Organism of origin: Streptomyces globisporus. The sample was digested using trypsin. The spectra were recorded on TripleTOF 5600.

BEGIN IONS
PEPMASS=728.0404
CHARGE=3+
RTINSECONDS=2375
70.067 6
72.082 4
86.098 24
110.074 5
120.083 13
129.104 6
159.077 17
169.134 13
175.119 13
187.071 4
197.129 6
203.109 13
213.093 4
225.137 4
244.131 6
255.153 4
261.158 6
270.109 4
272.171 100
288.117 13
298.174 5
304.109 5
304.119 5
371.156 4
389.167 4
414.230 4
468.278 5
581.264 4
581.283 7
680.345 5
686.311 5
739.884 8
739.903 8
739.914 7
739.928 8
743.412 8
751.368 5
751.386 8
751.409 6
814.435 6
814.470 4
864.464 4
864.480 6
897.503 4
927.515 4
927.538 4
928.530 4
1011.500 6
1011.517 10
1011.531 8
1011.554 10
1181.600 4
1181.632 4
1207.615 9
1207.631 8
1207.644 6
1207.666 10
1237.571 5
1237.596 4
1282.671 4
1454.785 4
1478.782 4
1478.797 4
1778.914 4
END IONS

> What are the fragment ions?
P immonium 70.07
V immonium 72.08
L/I immonium 86.10
H immonium 110.07
F immonium 120.08
b2+ 159.08
internal-PV-CO 169.13
y1+ 175.12
internal-GE 187.07
internal-PV 197.13
internal-LF 261.16
b3-H2O+ 270.11
y2+ 272.17
b3+ 288.12
internal-PVT 298.17
b4-H2O+ 371.16
b4+ 389.17
internal-PVTGL 468.28
y5+ 581.28
y6+ 680.35
b7-H2O+ 686.31
y14++ 739.91
y7+ 751.39
y8+ 864.46
y9+ 1011.53
y11+ 1181.63
y12+ 1282.67
y14+ 1478.80

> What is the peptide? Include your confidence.
1) TGETSDLPVTGLFIAVGHDPR - confident

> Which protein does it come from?
Thioredoxin reductase (trxB, A0A2U8NP96), residues 224 to 244.